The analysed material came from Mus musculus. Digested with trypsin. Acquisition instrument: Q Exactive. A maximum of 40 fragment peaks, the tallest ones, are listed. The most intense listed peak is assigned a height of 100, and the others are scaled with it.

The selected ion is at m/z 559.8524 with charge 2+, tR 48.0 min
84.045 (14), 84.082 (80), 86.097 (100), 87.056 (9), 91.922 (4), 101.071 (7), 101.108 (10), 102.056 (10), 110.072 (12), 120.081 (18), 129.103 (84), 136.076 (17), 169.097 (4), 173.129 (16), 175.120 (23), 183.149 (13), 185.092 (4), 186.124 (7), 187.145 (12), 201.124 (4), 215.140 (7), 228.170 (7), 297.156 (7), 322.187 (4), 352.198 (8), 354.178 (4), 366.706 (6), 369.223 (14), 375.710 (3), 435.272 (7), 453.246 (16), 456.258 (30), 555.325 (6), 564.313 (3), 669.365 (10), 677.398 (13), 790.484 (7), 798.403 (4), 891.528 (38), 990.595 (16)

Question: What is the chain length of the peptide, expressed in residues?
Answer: 9 residues.

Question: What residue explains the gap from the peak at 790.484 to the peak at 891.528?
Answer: The difference is 101.044, which corresponds to threonine (T), residue mass 101.048.

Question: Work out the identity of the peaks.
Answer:
mz,ion
175.120,y1 +R
322.187,y2 +F
435.272,y3 +L
564.313,y4 +E
677.398,y5 +L
790.484,y6 +I
891.528,y7 +T
990.595,y8 +V
228.170,b2 +KV
101.108,a1
84.045,E-H2O immonium
84.082,K-NH3 immonium
86.097,L/I immonium
102.056,E immonium
120.081,F immonium

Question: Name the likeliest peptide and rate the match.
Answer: KVTILELFR (99%)

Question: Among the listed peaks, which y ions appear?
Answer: y1, y2, y3, y4, y5, y6, y7 and y8.

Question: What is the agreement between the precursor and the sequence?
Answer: That is an error of +3.9 ppm, since the calculated m/z is 559.8502.